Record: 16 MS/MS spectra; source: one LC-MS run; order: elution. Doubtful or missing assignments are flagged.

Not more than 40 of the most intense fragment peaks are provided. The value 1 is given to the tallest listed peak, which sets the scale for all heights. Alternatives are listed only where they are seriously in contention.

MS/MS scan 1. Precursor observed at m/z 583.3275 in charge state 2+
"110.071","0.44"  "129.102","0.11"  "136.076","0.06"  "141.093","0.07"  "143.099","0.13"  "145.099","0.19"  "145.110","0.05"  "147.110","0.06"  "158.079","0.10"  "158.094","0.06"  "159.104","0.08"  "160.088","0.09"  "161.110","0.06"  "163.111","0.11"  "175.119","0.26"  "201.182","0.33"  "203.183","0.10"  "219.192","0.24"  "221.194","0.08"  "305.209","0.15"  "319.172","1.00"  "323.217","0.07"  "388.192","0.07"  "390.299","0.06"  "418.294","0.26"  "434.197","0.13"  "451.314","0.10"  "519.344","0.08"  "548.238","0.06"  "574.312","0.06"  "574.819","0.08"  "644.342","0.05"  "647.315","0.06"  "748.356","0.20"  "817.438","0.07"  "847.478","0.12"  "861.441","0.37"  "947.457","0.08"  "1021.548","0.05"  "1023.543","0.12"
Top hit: (itraq8)-LTVNN(deam)SGR - 99%
PTMs: an iTRAQ 8-plex tag on the N-terminus and deamidation on N5 | Cleavages seen: 6 of 7 | Order taken from the database: S6-G7
Identified fragments: 158.094: y1-NH3 | 175.119: y1 | 305.209: cleaved tag | 319.172: y3 | 390.299: a1 | 418.294: b1 | 434.197: y4 | 519.344: b2 | 548.238: y5 | 574.312: prec-H2O++ | 574.819: prec-NH3++ | 647.315: y6 | 748.356: y7 | 847.478: b5

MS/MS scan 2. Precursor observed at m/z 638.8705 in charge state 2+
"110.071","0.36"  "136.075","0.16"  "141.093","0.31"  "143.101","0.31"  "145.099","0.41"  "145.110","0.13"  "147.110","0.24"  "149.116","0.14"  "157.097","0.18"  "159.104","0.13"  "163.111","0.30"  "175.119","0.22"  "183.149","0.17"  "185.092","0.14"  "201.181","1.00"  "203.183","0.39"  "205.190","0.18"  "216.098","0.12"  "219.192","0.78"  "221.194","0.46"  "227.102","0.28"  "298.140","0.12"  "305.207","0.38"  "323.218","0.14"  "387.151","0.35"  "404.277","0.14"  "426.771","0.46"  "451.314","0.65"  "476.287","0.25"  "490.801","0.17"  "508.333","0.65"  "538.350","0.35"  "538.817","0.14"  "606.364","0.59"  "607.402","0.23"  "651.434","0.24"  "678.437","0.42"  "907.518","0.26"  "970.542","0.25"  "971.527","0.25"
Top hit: LSPEAQLSK(itraq8) - 75%
Identified fragments: 451.314: y1 | 538.350: y2 | 538.817: y7++ | 651.434: y3

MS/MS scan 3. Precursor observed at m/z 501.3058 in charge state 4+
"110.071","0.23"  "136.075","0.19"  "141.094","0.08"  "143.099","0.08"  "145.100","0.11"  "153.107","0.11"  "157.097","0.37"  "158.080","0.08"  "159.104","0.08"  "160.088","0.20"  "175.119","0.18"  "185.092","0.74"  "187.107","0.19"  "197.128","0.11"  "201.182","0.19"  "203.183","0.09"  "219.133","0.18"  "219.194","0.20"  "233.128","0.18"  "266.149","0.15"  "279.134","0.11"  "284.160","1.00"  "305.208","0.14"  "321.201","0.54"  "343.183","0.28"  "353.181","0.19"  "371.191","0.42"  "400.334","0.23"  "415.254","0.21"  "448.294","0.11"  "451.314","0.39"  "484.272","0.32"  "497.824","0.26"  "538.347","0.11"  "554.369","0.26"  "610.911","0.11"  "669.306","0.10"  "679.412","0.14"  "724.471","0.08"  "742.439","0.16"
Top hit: (itraq8)-K(itraq8)GTVIIIANHGDR - 65%
Identified fragments: 110.071: H immonium | 175.119: y1 | 448.294: b3++ | 497.824: b4++ | 554.369: b5++ | 610.911: b6++ | 669.306: y6

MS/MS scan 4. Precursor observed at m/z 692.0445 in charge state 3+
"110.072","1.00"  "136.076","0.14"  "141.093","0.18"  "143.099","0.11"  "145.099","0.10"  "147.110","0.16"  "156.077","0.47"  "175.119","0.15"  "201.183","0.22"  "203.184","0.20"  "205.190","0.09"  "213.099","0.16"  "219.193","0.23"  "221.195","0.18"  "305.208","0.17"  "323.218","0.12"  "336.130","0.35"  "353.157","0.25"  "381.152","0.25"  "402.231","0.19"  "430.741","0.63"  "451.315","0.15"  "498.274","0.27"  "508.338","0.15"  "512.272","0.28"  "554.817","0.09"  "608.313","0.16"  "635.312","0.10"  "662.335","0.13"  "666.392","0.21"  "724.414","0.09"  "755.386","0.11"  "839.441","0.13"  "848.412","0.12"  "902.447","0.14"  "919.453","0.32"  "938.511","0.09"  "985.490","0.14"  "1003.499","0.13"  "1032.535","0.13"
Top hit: (itraq8)-DAIAQGYIVDSEGK(itraq8) - 40%
Identified fragments: 136.076: Y immonium | 451.315: y1 | 508.338: y2 | 724.414: y4 | 839.441: y5 | 938.511: y6

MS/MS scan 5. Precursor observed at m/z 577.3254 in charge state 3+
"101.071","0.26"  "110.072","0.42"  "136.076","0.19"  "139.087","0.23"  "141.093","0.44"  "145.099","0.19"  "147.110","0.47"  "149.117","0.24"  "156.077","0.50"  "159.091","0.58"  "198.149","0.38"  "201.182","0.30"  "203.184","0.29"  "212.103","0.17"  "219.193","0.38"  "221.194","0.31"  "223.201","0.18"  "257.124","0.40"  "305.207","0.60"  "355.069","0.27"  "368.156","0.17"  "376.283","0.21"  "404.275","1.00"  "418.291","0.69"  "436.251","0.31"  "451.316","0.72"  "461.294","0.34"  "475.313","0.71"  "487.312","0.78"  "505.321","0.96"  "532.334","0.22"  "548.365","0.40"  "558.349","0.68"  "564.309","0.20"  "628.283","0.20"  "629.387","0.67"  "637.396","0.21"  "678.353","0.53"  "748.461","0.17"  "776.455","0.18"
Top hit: (itraq8)-MQNIEATWK(itraq8) with an M+1 precursor - 98%
PTMs: an iTRAQ 8-plex tag on the N-terminus and an iTRAQ 8-plex tag on K9 | Cleavages seen: 5 of 8 | Taxon: Penaeus vannamei | Order taken from the database: I4-T7
Identified fragments: 101.071: Q immonium | 159.091: W immonium | 436.251: b1 | 451.316: y1 | 564.309: b2 | 637.396: y2 | 678.353: b3

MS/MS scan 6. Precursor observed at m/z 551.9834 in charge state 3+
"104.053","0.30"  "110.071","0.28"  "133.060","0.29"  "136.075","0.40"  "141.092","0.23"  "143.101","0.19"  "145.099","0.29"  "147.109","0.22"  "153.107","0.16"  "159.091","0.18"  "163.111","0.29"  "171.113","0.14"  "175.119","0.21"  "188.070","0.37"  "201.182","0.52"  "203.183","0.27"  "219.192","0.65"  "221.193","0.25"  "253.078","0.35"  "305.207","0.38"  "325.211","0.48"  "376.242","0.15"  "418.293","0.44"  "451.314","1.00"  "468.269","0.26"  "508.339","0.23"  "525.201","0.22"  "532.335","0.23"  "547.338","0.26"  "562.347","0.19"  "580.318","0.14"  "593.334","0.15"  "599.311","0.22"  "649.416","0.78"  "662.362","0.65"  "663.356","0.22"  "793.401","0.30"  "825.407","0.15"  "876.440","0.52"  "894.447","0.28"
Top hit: (itraq8)-GIGIQGIMGPPGPR - 30%
Identified fragments: 104.053: M immonium | 175.119: y1 | 532.335: b3 | 580.318: y6

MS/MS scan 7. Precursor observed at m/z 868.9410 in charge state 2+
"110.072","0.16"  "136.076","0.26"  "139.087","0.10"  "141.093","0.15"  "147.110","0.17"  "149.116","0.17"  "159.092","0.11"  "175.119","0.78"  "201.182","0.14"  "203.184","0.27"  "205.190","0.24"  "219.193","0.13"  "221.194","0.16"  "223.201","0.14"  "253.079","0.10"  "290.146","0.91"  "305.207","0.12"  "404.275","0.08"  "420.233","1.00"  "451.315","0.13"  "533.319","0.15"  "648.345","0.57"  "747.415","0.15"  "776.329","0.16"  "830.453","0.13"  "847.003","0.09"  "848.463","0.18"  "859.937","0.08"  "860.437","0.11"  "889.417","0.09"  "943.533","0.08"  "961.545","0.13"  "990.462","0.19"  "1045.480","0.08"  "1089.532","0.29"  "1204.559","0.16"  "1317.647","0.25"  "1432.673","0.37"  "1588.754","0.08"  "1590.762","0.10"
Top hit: (itraq8)-DLDVTIWNADDR - 99%
PTMs: an iTRAQ 8-plex tag on the N-terminus | Cleavages seen: 8 of 11 | Order taken from the database: W7-D10
Identified fragments: 159.092: W immonium | 175.119: y1 | 290.146: y2 | 420.233: b1 | 533.319: b2 | 648.345: b3 | 747.415: b4 | 776.329: y6 | 830.453: b5-H2O | 848.463: b5 | 859.937: prec-H2O++ | 860.437: prec-NH3++ | 889.417: y7 | 943.533: b6-H2O | 961.545: b6 | 990.462: y8 | 1089.532: y9 | 1204.559: y10 | 1317.647: y11

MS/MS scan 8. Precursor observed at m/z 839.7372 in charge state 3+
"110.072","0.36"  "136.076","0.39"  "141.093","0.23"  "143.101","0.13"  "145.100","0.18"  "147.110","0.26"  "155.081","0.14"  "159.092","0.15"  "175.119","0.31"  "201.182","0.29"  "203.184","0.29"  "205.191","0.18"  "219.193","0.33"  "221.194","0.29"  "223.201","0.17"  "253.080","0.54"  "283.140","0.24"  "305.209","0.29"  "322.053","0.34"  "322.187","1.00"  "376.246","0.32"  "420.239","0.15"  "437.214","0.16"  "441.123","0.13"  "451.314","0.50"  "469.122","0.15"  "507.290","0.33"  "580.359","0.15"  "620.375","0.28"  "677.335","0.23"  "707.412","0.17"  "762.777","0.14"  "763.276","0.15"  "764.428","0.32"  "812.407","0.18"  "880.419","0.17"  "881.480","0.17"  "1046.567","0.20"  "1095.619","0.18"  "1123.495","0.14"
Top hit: (itraq8)-AMLSGPGQFAENETNEVN(deam)FR with an M+1 precursor - 90%
PTMs: an iTRAQ 8-plex tag on the N-terminus and deamidation on N18 | Cleavages seen: 11 of 19 | Taxon: Penaeus vannamei | Order taken from the database: P6-Q8, F9-E11, N12-E13, T14-V17
Identified fragments: 175.119: y1 | 283.140: int PGQ | 322.187: y2 | 376.246: b1 | 437.214: y3 | 507.290: b2 | 620.375: b3 | 707.412: b4 | 764.428: b5 | 880.419: y7 | 1046.567: b8 | 1123.495: y9

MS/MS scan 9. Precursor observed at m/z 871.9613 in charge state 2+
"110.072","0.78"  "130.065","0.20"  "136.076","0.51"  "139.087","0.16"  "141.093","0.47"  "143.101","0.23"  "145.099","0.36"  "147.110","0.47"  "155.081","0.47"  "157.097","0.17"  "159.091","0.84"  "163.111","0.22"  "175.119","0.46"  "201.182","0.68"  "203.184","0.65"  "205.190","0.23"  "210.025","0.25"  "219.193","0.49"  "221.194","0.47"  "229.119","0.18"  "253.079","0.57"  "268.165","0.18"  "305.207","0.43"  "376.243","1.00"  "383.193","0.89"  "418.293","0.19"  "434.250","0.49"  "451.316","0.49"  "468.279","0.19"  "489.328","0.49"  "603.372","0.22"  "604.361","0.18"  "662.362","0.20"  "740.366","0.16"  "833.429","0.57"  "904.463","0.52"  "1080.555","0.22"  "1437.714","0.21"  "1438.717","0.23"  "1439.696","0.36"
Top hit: (itraq8)-ELDAQVLEMAYR with an M+1 precursor - 40%
Identified fragments: 136.076: Y immonium | 175.119: y1 | 434.250: b1 | 662.362: b3 | 1080.555: y9

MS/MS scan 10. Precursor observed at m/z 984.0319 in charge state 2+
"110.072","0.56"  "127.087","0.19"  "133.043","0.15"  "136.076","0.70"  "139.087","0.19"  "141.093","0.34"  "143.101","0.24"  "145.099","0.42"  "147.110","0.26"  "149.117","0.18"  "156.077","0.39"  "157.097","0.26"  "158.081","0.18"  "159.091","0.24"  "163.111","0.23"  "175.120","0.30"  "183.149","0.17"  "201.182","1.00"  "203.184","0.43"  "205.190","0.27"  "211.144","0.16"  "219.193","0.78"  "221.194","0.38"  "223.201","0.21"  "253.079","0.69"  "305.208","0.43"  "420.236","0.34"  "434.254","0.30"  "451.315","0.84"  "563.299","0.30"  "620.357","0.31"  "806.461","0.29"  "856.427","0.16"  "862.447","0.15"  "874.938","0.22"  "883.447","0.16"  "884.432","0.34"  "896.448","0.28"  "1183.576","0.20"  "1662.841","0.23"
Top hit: (itraq8)-EEALDALDGLYK(itraq8) with a sodium ion in place of a proton (+21.982 Da); the site is not settled - 40%
Identified fragments: 136.076: Y immonium | 434.254: b1 | 451.315: y1 | 563.299: b2 | 862.447: b5 | 1183.576: b8

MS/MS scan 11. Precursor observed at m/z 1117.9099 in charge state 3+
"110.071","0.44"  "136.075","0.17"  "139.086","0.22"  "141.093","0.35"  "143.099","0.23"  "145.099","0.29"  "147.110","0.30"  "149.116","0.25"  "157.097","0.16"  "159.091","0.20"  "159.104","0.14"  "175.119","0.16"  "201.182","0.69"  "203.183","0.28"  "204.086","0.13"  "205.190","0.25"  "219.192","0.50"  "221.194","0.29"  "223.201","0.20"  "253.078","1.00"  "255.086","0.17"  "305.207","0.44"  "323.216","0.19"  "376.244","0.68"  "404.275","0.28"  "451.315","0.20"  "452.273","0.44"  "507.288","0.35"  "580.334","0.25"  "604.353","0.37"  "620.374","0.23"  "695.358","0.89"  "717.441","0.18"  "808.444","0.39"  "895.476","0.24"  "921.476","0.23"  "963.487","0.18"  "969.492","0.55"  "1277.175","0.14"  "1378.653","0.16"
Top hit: (itraq8)-AMLWDLNDDK(itraq8)HLYTLDHTDIINS - 60%
Identified fragments: 110.071: H immonium | 136.075: Y immonium | 159.091: W immonium | 376.244: b1 | 507.288: b2 | 620.374: b3 | 921.476: b5 | 1277.175: b16++ | 1378.653: b9

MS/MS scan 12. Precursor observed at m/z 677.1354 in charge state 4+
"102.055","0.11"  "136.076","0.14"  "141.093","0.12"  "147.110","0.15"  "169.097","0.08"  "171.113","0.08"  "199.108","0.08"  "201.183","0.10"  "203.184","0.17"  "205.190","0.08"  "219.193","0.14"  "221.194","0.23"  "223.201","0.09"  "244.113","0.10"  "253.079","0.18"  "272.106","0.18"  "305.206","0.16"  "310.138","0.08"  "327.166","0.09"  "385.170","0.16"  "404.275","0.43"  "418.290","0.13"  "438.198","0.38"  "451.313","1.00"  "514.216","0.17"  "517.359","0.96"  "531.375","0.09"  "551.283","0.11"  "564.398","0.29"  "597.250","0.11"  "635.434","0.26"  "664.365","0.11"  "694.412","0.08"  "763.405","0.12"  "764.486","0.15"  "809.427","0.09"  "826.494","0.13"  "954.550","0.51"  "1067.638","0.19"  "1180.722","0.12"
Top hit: (itraq8)-VLPPDQIIPTGEETFEALK(itraq8) - 99%
PTMs: an iTRAQ 8-plex tag on the N-terminus and an iTRAQ 8-plex tag on K19 | Cleavages seen: 11 of 18 | Taxon: Penaeus vannamei | Order taken from the database: P3-D5, P9-T10, G11-F15
Identified fragments: 102.055: E immonium | 171.113: int PT-CO | 199.108: int PT | 310.138: int PPD | 385.170: int PTGE | 404.275: b1 | 438.198: int PPDQ | 451.313: y1 | 514.216: int PTGEE | 517.359: b2 | 551.283: int PPDQI | 564.398: y2 | 635.434: y3 | 664.365: y9++ | 763.405: y11++ | 764.486: y4 | 826.494: b5 | 954.550: b6 | 1067.638: b7 | 1180.722: b8

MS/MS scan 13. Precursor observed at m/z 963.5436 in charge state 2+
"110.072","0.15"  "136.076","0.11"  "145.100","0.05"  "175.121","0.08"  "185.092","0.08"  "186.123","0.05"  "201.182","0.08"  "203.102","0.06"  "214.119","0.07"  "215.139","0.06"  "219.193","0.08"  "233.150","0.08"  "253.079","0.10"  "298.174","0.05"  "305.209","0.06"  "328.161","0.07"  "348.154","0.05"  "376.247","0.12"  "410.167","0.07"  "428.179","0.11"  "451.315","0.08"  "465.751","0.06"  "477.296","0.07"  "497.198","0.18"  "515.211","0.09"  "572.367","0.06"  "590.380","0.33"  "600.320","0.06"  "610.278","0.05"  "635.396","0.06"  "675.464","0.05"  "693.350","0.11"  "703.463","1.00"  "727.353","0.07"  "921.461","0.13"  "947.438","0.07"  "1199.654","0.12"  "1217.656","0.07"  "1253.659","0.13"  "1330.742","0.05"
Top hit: (itraq8)-ATLIPGGSESLVYTTL - 90%
PTMs: an iTRAQ 8-plex tag on the N-terminus | Cleavages seen: 7 of 15 | Taxon: Penaeus vannamei | Order taken from the database: P5-S10, V12-T14, T15-L16
Identified fragments: 136.076: Y immonium | 185.092: int TT-H2O | 203.102: int TT | 215.139: y2-H2O | 233.150: y2 | 305.209: cleaved tag | 376.247: b1 | 428.179: int PGGSE | 477.296: b2 | 515.211: int PGGSES | 572.367: b3-H2O | 590.380: b3 | 675.464: a4 | 703.463: b4 | 1199.654: b10-H2O | 1217.656: b10 | 1330.742: b11

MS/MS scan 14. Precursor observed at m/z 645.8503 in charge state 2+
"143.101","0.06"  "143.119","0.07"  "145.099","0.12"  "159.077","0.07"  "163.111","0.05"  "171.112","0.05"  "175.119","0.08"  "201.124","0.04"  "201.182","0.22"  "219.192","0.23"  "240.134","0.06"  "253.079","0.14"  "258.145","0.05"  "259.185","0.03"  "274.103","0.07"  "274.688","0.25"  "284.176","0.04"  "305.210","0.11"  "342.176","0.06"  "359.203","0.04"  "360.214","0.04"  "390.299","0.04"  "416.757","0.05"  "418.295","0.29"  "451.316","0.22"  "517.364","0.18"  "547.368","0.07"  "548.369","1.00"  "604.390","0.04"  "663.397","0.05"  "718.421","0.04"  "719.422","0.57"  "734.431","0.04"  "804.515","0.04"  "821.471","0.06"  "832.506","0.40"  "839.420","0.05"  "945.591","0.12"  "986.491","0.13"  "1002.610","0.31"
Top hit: (itraq8)-FWFFPSR - 45%
Identified fragments: 175.119: y1 | 305.210: cleaved tag | 342.176: y3-NH3 | 359.203: y3 | 839.420: y6

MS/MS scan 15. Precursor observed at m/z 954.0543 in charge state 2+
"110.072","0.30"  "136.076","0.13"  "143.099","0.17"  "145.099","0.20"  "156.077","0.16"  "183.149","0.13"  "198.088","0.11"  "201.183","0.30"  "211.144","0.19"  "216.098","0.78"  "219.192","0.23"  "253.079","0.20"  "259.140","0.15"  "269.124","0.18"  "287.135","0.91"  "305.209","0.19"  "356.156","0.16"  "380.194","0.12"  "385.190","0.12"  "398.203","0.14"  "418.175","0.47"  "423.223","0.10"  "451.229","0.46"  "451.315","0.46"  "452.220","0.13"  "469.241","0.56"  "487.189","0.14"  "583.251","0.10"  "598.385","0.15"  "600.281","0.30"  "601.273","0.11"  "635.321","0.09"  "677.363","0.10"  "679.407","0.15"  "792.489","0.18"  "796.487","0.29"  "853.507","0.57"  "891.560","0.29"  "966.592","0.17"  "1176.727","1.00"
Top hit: NTAMISIPLLGPTFK(itraq8) - 99%
PTMs: an iTRAQ 8-plex tag on K15 | Cleavages seen: 9 of 14 | Taxon: Penaeus vannamei | Order taken from the database: N1-T2, I5-I7, P8-L9, P12-T13
Identified fragments: 183.149: int IP-CO | 198.088: b2-H2O | 211.144: int IP | 216.098: b2 | 259.140: a3 | 269.124: b3-H2O | 287.135: b3 | 418.175: b4 | 451.315: y1 | 598.385: y2 | 600.281: b6-H2O | 796.487: y4 | 853.507: y5 | 966.592: y6 | 1176.727: y8

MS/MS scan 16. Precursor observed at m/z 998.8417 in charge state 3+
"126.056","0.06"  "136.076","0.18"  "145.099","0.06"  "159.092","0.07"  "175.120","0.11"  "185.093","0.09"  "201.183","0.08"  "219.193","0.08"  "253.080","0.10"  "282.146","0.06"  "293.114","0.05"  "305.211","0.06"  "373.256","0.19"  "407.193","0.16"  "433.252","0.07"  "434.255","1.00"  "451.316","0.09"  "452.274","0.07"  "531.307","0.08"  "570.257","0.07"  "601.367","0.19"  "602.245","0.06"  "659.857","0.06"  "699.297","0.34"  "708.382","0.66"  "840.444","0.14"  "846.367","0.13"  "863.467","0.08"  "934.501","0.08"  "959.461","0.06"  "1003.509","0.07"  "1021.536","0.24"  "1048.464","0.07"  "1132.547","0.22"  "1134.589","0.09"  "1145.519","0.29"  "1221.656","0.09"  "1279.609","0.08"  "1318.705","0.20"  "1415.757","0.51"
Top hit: (itraq8)-EPPPDYEFIADPPSISAFDLDVVR with an M+1 precursor - 99%
PTMs: an iTRAQ 8-plex tag on the N-terminus | Cleavages seen: 15 of 23 | Taxon: Penaeus vannamei | Order taken from the database: P3-D5, I9-D11, S14-I15, F18-D19, L20-D21
Identified fragments: 136.076: Y immonium | 175.120: y1 | 185.093: int PS | 282.146: int PPS | 293.114: int YE | 373.256: y3 | 407.193: int PPPD | 434.255: b1 | 531.307: b2 | 570.257: int PPPDY | 601.367: y5 | 602.245: int PPDYE | 659.857: y12++ | 699.297: int PPPDYE | 708.382: y13++ | 840.444: b5 | 863.467: y7 | 934.501: y8 | 1003.509: b6 | 1021.536: y9 | 1132.547: b7 | 1221.656: y11 | 1279.609: b8 | 1318.705: y12 | 1415.757: y13

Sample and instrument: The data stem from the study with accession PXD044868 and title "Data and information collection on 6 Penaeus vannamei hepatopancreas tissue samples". Organism of origin: Penaeus vannamei. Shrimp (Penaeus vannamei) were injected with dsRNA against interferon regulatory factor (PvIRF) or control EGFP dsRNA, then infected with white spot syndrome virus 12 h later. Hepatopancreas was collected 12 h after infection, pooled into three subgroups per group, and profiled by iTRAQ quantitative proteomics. The sample: material: hepatopancreas; treatment: white spot syndrome virus infection; time: 12 h post infection. The protease used was trypsin. The peptides were measured on Q Exactive HF.